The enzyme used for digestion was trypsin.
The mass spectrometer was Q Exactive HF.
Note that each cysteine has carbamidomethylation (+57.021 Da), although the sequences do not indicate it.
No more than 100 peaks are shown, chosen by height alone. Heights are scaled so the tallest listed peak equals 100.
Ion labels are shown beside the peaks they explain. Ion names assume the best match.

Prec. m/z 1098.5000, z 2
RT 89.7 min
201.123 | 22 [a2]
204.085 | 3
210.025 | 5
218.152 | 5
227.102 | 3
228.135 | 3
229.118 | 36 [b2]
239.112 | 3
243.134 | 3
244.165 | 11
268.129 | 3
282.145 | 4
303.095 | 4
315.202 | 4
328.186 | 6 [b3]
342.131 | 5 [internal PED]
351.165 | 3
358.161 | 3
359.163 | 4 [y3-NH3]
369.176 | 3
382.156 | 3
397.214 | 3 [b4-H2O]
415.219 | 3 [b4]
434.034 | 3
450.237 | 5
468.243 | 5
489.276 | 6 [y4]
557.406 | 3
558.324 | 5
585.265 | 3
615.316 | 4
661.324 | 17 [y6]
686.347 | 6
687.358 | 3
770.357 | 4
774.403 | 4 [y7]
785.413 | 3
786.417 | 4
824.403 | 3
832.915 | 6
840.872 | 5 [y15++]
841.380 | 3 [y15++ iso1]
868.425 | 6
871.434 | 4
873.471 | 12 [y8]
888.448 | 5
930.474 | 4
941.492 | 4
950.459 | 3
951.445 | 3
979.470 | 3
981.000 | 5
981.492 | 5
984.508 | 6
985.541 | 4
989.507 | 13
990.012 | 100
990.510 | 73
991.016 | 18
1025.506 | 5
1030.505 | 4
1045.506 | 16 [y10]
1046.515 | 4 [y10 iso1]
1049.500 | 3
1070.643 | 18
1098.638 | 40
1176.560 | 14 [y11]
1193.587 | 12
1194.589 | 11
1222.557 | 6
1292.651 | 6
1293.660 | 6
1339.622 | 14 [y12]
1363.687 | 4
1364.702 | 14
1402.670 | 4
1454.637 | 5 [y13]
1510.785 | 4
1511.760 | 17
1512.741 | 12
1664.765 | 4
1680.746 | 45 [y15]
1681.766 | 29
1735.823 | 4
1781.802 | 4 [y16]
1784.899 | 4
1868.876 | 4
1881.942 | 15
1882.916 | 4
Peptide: VEVSTPEDYMGDVIGDINSR
Chance of being right: 90%
Calculated mass: 2195.0052 Da | Backbone bonds with an ion: 12 of 19